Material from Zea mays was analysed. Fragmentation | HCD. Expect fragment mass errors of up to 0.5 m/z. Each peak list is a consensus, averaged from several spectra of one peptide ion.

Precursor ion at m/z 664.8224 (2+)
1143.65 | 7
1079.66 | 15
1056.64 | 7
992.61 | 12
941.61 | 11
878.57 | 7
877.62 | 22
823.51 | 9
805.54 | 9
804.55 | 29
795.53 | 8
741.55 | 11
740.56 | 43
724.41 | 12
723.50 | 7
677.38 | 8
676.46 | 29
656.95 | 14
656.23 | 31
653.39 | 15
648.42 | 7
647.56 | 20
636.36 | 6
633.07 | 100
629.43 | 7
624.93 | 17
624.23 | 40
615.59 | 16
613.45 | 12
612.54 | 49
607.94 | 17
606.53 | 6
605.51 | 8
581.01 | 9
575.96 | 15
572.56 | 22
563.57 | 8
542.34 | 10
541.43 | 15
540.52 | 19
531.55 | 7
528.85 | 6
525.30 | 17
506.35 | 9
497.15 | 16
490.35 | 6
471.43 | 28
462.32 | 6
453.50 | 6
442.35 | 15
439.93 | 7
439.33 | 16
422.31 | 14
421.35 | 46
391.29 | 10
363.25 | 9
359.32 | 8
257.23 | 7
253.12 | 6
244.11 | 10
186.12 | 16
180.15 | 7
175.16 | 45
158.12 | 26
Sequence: NASDHQAVM[+15.9949]ALR, probability 0.99
Mods: oxidation on M9
Molecular formula: C53H89N19O19S
Theoretical neutral mass: 1327.6303 Da
Explained intensity: 37%
Fragment assignments: 175.16 is y1 | 359.32 is y3 | 506.35 is y4 | 605.51 is y5 | 676.46 is y6 | 804.55 is y7 | 941.61 is y8 | 471.43 is y8++ | 1056.64 is y9 | 528.85 is y9++ | 1143.65 is y10 | 572.56 is y10++ | 607.94 is y11++ | 186.12 is b2 | 525.30 is b5 | 653.39 is b6 | 724.41 is b7 | 823.51 is b8 | 636.36 is b6-NH3 | 795.53 is a8 | 158.12 is a2 or y1-NH3 | 656.23 is p-H2O++ | 677.38 is y6 isotope | 805.54 is y7 isotope